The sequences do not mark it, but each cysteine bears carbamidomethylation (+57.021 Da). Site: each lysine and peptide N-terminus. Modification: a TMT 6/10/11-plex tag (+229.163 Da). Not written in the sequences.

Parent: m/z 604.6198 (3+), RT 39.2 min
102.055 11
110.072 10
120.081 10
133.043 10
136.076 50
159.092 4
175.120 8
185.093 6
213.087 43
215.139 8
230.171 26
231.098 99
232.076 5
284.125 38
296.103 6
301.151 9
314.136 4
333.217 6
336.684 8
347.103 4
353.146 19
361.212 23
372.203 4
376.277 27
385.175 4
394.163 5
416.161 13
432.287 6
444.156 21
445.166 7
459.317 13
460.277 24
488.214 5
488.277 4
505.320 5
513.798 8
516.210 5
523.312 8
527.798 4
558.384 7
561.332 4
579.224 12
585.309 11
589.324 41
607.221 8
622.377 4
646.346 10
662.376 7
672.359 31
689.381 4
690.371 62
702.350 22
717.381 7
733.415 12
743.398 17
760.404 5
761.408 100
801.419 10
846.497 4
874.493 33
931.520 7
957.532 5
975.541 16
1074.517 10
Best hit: MVETALTPDACYPD
Probability: 99%
PTMs: only the fixed ones; Formula: C75[13C]4H123N16[15N]O27S2; Theoretical neutral mass: 1810.8320 Da; From protein: Immunoglobulin J chain (JCHAIN, P01591); Species: Homo sapiens; Measured neutral mass: 1810.838 Da
Assigned peaks: 231.098 (y2); 394.163 (y3); 361.212 (b1); 460.277 (b2); 589.324 (b3); 690.371 (b4); 761.408 (b5); 874.493 (b6); 975.541 (b7); 213.087 (y2-H2O); 607.221 (y5-H2O); 672.359 (b4-H2O); 743.398 (b5-H2O); 957.532 (b7-H2O); 333.217 (a1); 432.287 (a2); 561.332 (a3); 662.376 (a4); 733.415 (a5); 846.497 (a6); 215.139 (int(LT)); 232.076 (int(AC)); 284.125 (int(PDA)); 314.136 (int(TPD)); 347.103 (int(DAC)); 385.175 (int(TPDA)); 444.156 (int(PDAC)); 102.055 (imm(E)); 133.043 (imm(C(cam))); 136.076 (imm(Y)); 230.171 (cleaved tag)

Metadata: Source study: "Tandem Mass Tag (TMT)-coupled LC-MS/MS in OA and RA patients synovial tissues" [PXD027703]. Organism(s): Homo sapiens. The sample: run type: fraction series; material: synovial tissue; mixed groups: rheumatoid arthritis pools and osteoarthritis pools; extract: high pH reversed-phase peptide fraction. The proteins were cleaved with trypsin. The peptide ions were fragmented by HCD; the mass spectrometer was Q Exactive.